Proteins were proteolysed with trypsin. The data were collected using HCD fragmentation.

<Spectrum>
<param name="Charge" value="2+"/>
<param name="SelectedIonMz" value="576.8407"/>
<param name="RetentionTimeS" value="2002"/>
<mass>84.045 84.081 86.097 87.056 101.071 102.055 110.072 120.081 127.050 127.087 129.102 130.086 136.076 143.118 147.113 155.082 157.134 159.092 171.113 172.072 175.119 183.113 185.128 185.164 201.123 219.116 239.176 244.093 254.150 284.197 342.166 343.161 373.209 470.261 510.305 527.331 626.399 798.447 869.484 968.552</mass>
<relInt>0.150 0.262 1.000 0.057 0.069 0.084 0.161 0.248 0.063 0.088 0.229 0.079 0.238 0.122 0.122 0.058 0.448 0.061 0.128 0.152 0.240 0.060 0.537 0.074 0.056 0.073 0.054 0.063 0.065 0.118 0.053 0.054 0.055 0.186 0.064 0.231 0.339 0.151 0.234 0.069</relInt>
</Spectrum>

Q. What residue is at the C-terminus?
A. Arginine, R.

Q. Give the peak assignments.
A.
175.12,y1 +R
527.33,y5
626.40,y6 +V
798.45,y8 +GD
869.48,y9 +A
968.55,y10 +V
185.13,b2 +AL
284.20,b3 +V
510.31,y5-NH3
157.13,a2
127.09,int. PG-CO
143.12,int. VA-CO
155.08,int. PG
171.11,int. VA
244.09,int. AGD
254.15,int. VPG
343.16,int. VAGD
86.10,immonium L/I

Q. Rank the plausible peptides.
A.
1) ALVAGDVPGVVR, 0.99

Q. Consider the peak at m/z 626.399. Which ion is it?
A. m/z 626.399: y6, the last 6 residues (VPGVVR), charge 1+.